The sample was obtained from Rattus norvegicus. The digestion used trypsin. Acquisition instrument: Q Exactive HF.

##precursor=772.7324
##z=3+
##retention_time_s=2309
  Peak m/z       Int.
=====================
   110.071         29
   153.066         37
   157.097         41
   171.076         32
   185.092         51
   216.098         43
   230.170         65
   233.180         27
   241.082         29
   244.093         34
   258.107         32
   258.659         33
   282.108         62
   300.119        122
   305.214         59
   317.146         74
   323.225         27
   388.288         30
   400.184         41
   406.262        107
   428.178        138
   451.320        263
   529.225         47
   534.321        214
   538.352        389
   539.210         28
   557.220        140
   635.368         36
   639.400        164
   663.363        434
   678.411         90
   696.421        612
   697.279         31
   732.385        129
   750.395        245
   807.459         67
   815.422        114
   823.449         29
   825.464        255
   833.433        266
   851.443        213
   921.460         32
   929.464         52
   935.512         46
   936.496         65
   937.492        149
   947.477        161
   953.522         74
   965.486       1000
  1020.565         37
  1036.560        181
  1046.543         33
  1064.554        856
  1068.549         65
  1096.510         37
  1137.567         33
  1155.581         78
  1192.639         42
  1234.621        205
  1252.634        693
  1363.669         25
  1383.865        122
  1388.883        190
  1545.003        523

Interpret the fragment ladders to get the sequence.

The precursor ion at m/z 772.7324 carries charge 3+, so its neutral mass is 2315.175 Da.

y series, C-terminal end first, starting from the mass of water plus a proton (19.018):
y1 451.320: +432.302 = K(+304.21)
y2 538.352: +87.032 = S
y3 639.400: +101.048 = T
y4 696.421: +57.021 = G
y5 825.464: +129.043 = E
y6 953.522: +128.058 = Q
y7 1068.549: +115.027 = D
y8 1155.581: +87.032 = S
y9 1252.634: +97.053 = P
Last y ion to MH+: 1063.55 = an unresolved gap

Start at 1.007 (a proton) and follow the b series from the N-terminus:
b1 406.262: +405.255 = T with the terminal +304.21
b2 534.321: +128.059 = Q
b3 663.363: +129.042 = E
b4 750.395: +87.032 = S
b5 851.443: +101.048 = T
b6 965.486: +114.043 = N
b7 1064.554: +99.068 = V
b? 1363.669: +299.115 = an unresolved gap

The matching peptide is (+304.21)-TQESTNVPSDQEGTSK(+304.21); 2315.174 Da is its calculated mass.

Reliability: 99%
What each peak is: 965.486 [b6], 1064.554 [b7], 1252.634 [y9], 696.421 [y4], 663.363 [b3], 538.352 [y2], 833.433 [b5-H2O], 451.320 [y1], 825.464 [y5], 750.395 [b4], 534.321 [b2], 851.443 [b5], 1234.621 [y9-H2O], 1036.560 [a7], 639.400 [y3], 947.477 [b6-H2O], 937.492 [a6], 557.220 [int PSDQE], 428.178 [int PSDQ], 732.385 [b4-H2O], 300.119 [int PSD], 406.262 [b1], 678.411 [y4-H2O], 1155.581 [y8], 953.522 [y6], 807.459 [y5-H2O], 936.496 [y6-NH3], 1068.549 [y7], 282.108 [int PSD-H2O], 305.214 [tag ion], 185.092 [int PS], 935.512 [y6-H2O], 216.098 [int TN], 157.097 [int PS-CO], 635.368 [a3], 244.093 [int DQ], 1137.567 [y8-H2O], 1046.543 [b7-H2O], 258.107 [int QE], 823.449 [a5], 1363.669 [b10]